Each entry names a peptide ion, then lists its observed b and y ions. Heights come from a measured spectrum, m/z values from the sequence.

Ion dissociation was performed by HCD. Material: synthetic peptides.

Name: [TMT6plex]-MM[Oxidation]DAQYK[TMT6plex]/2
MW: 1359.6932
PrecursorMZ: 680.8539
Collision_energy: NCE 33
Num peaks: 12
361.211 320 b1
376.276 370 y1
508.246 70 b2
539.339 290 y2
623.273 490 b3
667.398 190 y3
694.310 100 b4
738.435 999 y4
822.369 70 b5
853.462 170 y5
985.432 70 b6
1000.497 100 y6

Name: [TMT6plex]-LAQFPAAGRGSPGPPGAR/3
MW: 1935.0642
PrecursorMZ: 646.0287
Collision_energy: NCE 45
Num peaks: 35
175.119 599 y1
200.619 10 y4^2
246.156 40 y2
249.145 50 y5^2
303.178 40 y3
326.182 50 y7^2
343.254 430 b1
400.230 120 y4
414.291 519 b2
476.260 20 y10^2
497.283 180 y5
504.770 20 y11^2
540.289 20 y12^2
542.350 999 b3
554.305 140 y6
571.338 40 b9^2
599.848 20 b10^2
624.334 120 y14^2
643.364 80 b11^2
651.357 400 y7
689.418 589 b4
691.891 30 b12^2
697.868 50 y15^2
720.401 400 b13^2
738.389 90 y8
761.897 30 y16^2
786.471 20 b5
795.411 310 y9
797.416 100 y17^2
845.965 10 b16^2
857.508 80 b6
881.484 30 b17^2
928.545 40 b7
985.567 30 b8
1247.660 30 y14

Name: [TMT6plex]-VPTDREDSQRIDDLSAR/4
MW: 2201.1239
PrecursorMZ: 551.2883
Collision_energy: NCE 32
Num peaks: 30
175.119 230 y1
246.156 20 y2
329.239 320 b1
333.188 110 y3
399.737 90 b5^2
446.272 500 y4
464.258 50 b6^2
471.914 230 b10^3
473.259 40 y8^2
509.609 40 b11^3
520.929 769 y13^3
521.772 739 b7^2
527.339 70 b3
537.289 80 y9^2
547.951 889 b12^3
559.271 30 y14^3
561.299 380 y5
565.288 120 b8^2
580.805 779 y10^2
586.294 999 b13^3
623.988 60 b14^3
625.305 250 y16^3
629.317 110 b9^2
638.318 200 y11^2
642.366 240 b4
652.999 210 b15^3
676.326 170 y6
676.678 180 b16^3
702.839 110 y12^2
789.410 70 y7

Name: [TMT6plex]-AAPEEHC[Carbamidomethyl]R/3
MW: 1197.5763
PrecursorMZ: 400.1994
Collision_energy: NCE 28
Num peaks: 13
175.119 140 y1
236.608 380 y3^2
301.129 150 y4^2
301.207 80 b1
335.150 310 y2
372.244 999 b2
414.177 120 y6^2
432.724 100 b6^2
472.209 460 y3
598.340 480 b4
601.251 310 y4
727.382 200 b5
730.294 100 y5

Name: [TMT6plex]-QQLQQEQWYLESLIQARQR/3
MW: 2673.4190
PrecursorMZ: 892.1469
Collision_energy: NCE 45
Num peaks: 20
175.119 270 y1
265.662 10 y4^2
303.178 100 y2
358.229 519 b1
459.279 60 y3
486.287 999 b2
530.316 40 y4
550.812 10 y9^2
599.371 639 b3
658.374 30 y5
727.430 609 b4
771.458 30 y6
855.489 260 b5
884.542 20 y7
971.574 60 y8
984.531 300 b6
1100.617 30 y9
1112.590 220 b7
1213.701 30 y10
1376.765 20 y11